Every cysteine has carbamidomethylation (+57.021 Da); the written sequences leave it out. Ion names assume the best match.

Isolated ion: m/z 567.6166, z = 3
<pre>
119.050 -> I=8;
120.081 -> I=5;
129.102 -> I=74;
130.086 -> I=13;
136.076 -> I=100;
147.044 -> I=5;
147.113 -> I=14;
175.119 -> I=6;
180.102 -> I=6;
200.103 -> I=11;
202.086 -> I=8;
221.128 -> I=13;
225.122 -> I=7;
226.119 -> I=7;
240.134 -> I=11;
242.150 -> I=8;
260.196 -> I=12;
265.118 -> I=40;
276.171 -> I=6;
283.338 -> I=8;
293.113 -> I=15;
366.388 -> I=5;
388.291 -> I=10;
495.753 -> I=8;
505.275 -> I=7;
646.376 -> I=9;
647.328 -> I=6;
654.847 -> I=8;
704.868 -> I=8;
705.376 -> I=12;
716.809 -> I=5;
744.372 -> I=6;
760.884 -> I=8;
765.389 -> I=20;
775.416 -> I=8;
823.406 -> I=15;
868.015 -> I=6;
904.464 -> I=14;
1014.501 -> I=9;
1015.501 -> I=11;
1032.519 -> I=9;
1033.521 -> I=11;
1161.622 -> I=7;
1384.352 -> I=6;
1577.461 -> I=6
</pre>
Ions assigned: 120.08: immonium F, 129.10: y1-H2O, 130.09: y1-NH3, 136.08: immonium Y, 147.11: y1, 260.20: y2, 265.12: a2, 276.17: int(FK), 293.11: b2, 388.29: y3, 505.28: int(TFKQ), 646.38: y5, 704.87: y11²⁺, 705.38: y11²⁺ isotope, 775.42: y6, 904.46: y7, 1014.50: y8-H2O, 1015.50: y8-NH3, 1032.52: y8, 1033.52: y8 isotope
What it could be:
1. YETFKQEEEEKLK (near certain)
PTMs: none; Elemental formula: C76H117N17O27; Theoretical neutral mass: 1699.8305 Da; Explained intensity: 66%; Backbone bonds with an ion: 8 of 12; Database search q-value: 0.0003; Protein match: Ubiquitin carboxyl-terminal hydrolase (uchl3, A0A8C4DZA0); Taxon: Dicentrarchus labrax; Residues whose order the peaks leave open: Y1-E2, T3-K5

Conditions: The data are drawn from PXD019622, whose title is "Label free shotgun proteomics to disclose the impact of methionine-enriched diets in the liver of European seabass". Species: Dicentrarchus labrax. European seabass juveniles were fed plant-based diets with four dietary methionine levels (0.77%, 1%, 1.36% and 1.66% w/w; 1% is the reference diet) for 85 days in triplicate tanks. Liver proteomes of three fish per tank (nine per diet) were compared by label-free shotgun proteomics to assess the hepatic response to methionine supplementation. Recorded for this sample: material: liver; time: 85 days of feeding. Proteolytic enzyme: trypsin. Data acquired on Q Exactive.